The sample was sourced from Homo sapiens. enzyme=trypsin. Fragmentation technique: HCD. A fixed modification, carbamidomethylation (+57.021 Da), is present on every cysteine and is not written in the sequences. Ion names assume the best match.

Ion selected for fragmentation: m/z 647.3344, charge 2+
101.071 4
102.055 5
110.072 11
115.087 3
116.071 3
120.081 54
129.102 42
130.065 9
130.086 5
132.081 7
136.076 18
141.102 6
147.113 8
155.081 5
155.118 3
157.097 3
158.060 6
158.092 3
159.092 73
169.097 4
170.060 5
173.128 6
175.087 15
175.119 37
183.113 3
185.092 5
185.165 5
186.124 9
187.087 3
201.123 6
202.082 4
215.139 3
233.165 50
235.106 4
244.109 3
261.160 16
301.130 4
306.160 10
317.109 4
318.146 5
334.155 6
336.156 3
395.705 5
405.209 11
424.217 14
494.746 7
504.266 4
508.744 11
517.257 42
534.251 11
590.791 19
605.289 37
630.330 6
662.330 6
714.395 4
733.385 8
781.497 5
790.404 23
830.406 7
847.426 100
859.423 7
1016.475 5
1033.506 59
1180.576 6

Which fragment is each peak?
175.119,y1
405.209,y3
534.251,y4
605.289,y5
733.385,y6
790.404,y7
395.705,y7++
847.426,y8
424.217,y8++
1033.506,y9
517.257,y9++
1180.576,y10
590.791,y10++
261.160,b2
504.266,b4
158.092,y1-NH3
830.406,y8-NH3
1016.475,y9-NH3
508.744,y9-NH3++
233.165,a2
186.124,GK internal
244.109,WG internal
301.130,WGG internal
306.160,FW-CO internal
334.155,FW internal
102.055,E immonium
120.081,F immonium
159.092,W immonium

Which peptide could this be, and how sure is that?
IFWGGKAETER, very high, 99%

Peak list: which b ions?
b2 and b4.

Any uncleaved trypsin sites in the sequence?
Yes; the enzyme missed 1, after K6.

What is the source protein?
Voltage-gated potassium channel subunit beta-2 (KCNAB2, Q13303), residues 119 to 129.

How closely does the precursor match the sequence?
Expected m/z 647.3329; deviation +2.2 ppm.